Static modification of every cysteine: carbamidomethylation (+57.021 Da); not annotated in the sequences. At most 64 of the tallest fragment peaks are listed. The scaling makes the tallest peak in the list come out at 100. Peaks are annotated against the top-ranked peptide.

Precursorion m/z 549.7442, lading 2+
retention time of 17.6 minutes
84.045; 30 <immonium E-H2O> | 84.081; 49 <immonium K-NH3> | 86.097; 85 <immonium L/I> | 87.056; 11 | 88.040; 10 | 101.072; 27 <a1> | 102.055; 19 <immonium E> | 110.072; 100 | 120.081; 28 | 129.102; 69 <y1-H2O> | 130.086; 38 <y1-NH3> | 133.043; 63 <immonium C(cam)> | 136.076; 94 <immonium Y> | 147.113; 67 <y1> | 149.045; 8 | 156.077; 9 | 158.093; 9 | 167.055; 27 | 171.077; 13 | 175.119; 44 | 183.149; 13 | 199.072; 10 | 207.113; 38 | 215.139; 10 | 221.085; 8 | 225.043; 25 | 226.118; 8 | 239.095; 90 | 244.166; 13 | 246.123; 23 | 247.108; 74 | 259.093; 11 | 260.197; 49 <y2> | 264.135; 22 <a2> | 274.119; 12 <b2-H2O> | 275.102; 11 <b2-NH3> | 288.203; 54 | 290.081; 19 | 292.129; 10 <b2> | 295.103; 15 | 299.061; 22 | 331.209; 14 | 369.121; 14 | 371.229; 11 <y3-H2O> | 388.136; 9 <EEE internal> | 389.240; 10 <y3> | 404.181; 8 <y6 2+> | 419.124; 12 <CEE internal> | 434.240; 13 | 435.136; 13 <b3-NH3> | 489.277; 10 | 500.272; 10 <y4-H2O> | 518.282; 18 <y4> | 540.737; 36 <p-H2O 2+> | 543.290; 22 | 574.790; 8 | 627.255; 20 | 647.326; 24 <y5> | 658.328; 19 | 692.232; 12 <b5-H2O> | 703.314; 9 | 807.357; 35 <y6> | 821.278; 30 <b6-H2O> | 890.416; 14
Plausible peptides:
#1 QYCEEELK, firm
Mass error: +3.6 ppm
Explained intensity: 51%
Bonds covered: 6 of 7
Precursor neutral mass: 1097.474 Da
Order taken from the database: Q1-Y2

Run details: Proteolysis was carried out with trypsin. Frag. method: HCD.